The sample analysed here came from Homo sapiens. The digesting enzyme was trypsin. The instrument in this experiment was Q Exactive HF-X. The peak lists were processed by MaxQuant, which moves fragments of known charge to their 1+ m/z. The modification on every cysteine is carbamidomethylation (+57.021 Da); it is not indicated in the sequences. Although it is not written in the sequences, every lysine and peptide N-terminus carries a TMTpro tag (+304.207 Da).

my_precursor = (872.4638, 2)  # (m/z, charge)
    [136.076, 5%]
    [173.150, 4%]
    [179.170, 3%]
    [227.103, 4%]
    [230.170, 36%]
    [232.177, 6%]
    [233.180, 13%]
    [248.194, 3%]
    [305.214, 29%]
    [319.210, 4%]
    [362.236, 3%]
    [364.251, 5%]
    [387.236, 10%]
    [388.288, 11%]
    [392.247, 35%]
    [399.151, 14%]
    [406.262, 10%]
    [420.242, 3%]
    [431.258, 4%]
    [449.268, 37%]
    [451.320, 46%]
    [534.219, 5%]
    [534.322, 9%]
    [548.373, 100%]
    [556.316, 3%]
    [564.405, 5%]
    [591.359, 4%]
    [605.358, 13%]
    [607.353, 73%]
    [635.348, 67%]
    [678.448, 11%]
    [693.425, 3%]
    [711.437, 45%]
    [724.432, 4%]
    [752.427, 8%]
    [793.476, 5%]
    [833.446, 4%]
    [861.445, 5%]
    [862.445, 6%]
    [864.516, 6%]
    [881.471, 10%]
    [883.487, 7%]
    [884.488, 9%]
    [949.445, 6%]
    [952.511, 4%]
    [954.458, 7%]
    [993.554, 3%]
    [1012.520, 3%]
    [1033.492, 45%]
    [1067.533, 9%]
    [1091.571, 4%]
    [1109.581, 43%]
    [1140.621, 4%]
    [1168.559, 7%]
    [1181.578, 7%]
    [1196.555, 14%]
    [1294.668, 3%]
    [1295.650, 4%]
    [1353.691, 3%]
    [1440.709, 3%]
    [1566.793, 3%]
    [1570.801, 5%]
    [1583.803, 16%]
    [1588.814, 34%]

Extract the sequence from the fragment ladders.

With m/z 872.4638 and charge 2+, the precursor has a neutral mass of 1742.913 Da.

For the y series, read from the C-terminus and start from water plus a proton (19.018):
y1 451.320: +432.302 = K(+304.21)
y2 548.373: +97.053 = P
y3 711.437: +163.064 = Y
y5 883.487: +172.050 = possibly D + G (order not shown)
y6 1012.520: +129.033 = E
y7 1109.581: +97.061 = P
y8 1295.650: +186.069 = W
Delta mass, final y ion to intact peptide (MH+): 448.27 = possibly G + S, after taking off the terminal +304.21 (order not shown)

The b ladder begins at 1.007 (a proton) and is read from the N-terminus:
b1 392.247: +391.240 = S with the terminal +304.21
b2 449.268: +57.021 = G
b3 635.348: +186.080 = W
b5 861.445: +226.097 = possibly E + P (order not shown)
b7 1033.492: +172.047 = possibly D + G (order not shown)
b8 1196.555: +163.063 = Y
Difference between MH+ less water and the last b ion: 529.35 = possibly K(+304.21) + P (order not shown)

Sequence with mass gaps: SGWPE[172.047 Da]YPK.

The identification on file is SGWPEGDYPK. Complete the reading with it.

GD accounts for the 172.047 gap (calc. 172.048).
Total: 1742.912 Da calculated, 1742.913 Da from the precursor.

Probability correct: 0.99
Annotation: immonium Y at 136.076 | PE internal at 227.103 | whole tag at 305.214 | a1 at 364.251 | b1 at 392.247 | PEGD internal at 399.151 | b2-H2O at 431.258 | b2 at 449.268 | y1 at 451.320 | y2 at 548.373 | a3 at 607.353 | b3 at 635.348 | y3-H2O at 693.425 | y3 at 711.437 | a5 at 833.446 | b5 at 861.445 | y5 at 883.487 | y6 at 1012.520 | b7 at 1033.492 | y7-H2O at 1091.571 | y7 at 1109.581 | a8 at 1168.559 | b8 at 1196.555 | y8 at 1295.650